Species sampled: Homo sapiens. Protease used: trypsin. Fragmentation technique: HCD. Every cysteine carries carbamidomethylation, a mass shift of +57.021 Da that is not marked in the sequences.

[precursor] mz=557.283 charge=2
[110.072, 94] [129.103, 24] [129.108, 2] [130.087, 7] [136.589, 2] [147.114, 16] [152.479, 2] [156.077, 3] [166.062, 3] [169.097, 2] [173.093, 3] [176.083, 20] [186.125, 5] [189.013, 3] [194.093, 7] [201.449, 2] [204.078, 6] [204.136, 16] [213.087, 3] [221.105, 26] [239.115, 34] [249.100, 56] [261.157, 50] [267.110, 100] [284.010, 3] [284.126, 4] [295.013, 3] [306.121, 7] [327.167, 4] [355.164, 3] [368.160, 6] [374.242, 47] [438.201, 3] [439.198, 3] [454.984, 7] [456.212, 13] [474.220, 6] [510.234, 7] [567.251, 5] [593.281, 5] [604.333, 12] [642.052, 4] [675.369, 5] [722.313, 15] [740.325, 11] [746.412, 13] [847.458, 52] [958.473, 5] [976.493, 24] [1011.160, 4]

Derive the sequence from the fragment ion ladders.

The uncharged mass of the precursor at m/z 557.283 (2+) is 1112.551 Da.

y series, read from the C-terminus, starting from water plus a proton (19.018):
y1 147.114: +128.096 = K
y2 204.136: +57.022 = G
y3 261.157: +57.021 = G
y4 374.242: +113.085 = L/I
y6 604.333: +230.091 = a gap that could be E + T, or M + V
y7 675.369: +71.036 = A
y8 746.412: +71.043 = A
y9 847.458: +101.046 = T
y10 976.493: +129.035 = E
MH+ - last y ion: 137.07 = H

The b ions, taken from the N-terminus, build up from a proton (1.007):
b2 267.110: +266.103 = a gap that could be E + H
b3 368.160: +101.050 = T
b4 439.198: +71.038 = A
b5 510.234: +71.036 = A
b7 740.325: +230.091 = a gap that could be E + T, or M + V

Putting the steps together: HETAA<230.091>LGGK. This is not a full sequence. Any L could be I.

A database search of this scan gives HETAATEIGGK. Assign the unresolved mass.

230.091 Da is TE, whose residues add up to 230.090.
The peptide's calculated mass is 1112.546 Da.

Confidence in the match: almost certain
Ions assigned:
110.072: imm H
129.103: y1-H2O
130.087: y1-NH3
147.114: y1
173.093: int(TA)
186.125: y2-H2O
204.136: y2
239.115: a2
249.100: b2-H2O
261.157: y3
267.110: b2
368.160: b3
374.242: y4
439.198: b4
510.234: b5
604.333: y6
675.369: y7
722.313: b7-H2O
740.325: b7
746.412: y8
847.458: y9
976.493: y10